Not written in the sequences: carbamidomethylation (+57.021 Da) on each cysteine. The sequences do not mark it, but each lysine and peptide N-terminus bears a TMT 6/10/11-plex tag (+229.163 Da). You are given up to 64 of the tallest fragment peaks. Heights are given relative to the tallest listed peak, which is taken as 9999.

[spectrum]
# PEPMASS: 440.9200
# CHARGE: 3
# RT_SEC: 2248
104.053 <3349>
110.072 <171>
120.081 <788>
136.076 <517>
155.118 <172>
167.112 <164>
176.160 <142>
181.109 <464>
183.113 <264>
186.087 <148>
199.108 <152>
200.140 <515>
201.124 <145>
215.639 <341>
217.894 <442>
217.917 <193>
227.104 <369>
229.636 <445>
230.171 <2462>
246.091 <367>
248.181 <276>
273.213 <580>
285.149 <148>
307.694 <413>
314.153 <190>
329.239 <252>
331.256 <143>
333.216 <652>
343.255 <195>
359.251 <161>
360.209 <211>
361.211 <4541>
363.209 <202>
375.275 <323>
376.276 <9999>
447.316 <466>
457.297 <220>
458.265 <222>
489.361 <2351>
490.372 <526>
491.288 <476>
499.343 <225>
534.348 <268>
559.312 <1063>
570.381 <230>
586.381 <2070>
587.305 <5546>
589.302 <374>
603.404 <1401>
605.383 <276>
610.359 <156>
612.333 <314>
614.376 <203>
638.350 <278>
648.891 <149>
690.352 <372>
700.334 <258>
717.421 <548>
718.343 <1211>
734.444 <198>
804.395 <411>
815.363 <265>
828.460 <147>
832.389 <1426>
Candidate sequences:
1. MPEMNIK | 0.99
PTMs: only the fixed ones | Theoretical neutral mass: 1319.7347 Da | Explained intensity: 76% | Cleavages seen: 6 of 6
What each peak is: 104.053 M immonium, 199.108 int. PE-CO, 227.104 int. PE, 230.171 whole tag, 246.091 int. MN, 333.216 a1, 359.251 y1-NH3, 361.211 b1, 376.276 y1, 458.265 b2, 489.361 y2, 559.312 a3, 586.381 y3-NH3, 587.305 b3, 603.404 y3, 690.352 a4, 700.334 b4-H2O, 717.421 y4-NH3, 718.343 b4, 734.444 y4, 804.395 a5, 815.363 b5-NH3, 832.389 b5

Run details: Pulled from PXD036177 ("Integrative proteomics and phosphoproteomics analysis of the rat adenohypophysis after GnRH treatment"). The material is from Rattus norvegicus. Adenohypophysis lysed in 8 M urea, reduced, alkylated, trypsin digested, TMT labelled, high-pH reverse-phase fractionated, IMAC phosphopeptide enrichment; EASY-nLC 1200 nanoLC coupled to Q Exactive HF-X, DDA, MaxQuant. Conditions of this sample: material: adenohypophysis; multiplexed conditions: negative control and GnRH (gonadorelin) treated. Cleaved with trypsin. Spectra were acquired by HCD fragmentation.